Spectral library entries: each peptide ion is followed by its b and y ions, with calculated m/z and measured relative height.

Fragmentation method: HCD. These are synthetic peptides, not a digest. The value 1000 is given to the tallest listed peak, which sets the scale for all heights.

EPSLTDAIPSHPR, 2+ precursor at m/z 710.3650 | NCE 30
175.119, 23 y1; 227.103, 9 b2; 272.172, 162 y2; 314.135, 18 b3; 427.219, 10 b4;
496.263, 32 y4; 497.259, 26 y9²⁺; 528.266, 7 b5; 593.315, 1000 y5; 597.317, 25 y11²⁺;
643.293, 9 b6; 645.844, 54 y12²⁺; 706.399, 156 y6; 714.330, 41 b7; 777.437, 197 y7;
827.415, 33 b8; 892.464, 263 y8; 993.511, 362 y9; 1106.595, 45 y10; 1148.558, 7 b11;
1193.627, 80 y11

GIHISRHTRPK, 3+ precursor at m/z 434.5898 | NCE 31
147.113, 11 y1; 171.113, 38 b2; 244.166, 24 y2; 308.172, 126 b3; 332.698, 35 b6²⁺;
397.741, 17 y6²⁺; 441.257, 249 y7²⁺; 497.799, 783 y8²⁺; 501.314, 35 y4; 529.802, 18 b9²⁺;
566.328, 1000 y9²⁺; 638.373, 46 y5

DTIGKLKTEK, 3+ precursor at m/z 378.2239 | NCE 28
147.113, 128 y1; 217.082, 185 b2; 253.153, 7 y4²⁺; 258.145, 28 b5²⁺; 276.155, 29 y2;
309.695, 16 y5²⁺; 330.166, 2 b3; 373.742, 95 y6²⁺; 377.203, 142 y3; 378.734, 2 b7²⁺;
387.187, 12 b4; 402.253, 1000 y7²⁺; 429.258, 3 b8²⁺; 458.795, 751 y8²⁺; 493.779, 11 b9²⁺;
505.298, 115 y4; 509.319, 83 y9²⁺; 618.382, 188 y5; 628.366, 7 b6; 746.477, 27 y6;
756.461, 2 b7; 803.499, 163 y7

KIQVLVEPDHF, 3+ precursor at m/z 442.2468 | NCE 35
166.086, 905 y1; 242.186, 84 b2; 258.116, 304 y4²⁺; 291.702, 20 b5²⁺; 303.145, 842 y2;
370.245, 275 b3; 418.172, 281 y3; 469.313, 1000 b4; 515.225, 983 y4; 580.327, 123 b10²⁺;
582.397, 739 b5; 644.267, 133 y5; 681.466, 233 b6; 743.336, 152 y6

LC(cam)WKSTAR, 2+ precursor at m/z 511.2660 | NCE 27
175.119, 213 y1; 246.156, 36 y2; 274.122, 505 b2; 347.204, 45 y3; 374.709, 196 y6²⁺;
434.236, 416 y4; 454.724, 1000 y7²⁺; 460.201, 43 b3; 562.331, 407 y5; 588.296, 21 b4;
748.410, 971 y6; 776.376, 42 b6; 847.413, 21 b7; 908.441, 80 y7

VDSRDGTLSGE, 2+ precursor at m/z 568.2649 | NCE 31
148.060, 833 y1; 205.082, 1000 y2; 215.103, 131 b2; 292.114, 488 y3; 302.135, 10 b3;
366.170, 17 b7²⁺; 405.198, 48 y4; 422.712, 22 b8²⁺; 458.236, 104 b4; 466.228, 59 b9²⁺;
494.738, 48 b10²⁺; 506.246, 13 y5; 563.267, 5 y6; 573.263, 201 b5; 678.294, 5 y7;
731.332, 300 b7; 834.395, 21 y8; 844.416, 779 b8; 921.427, 202 y9; 931.448, 561 b9;
988.469, 252 b10; 1036.454, 165 y10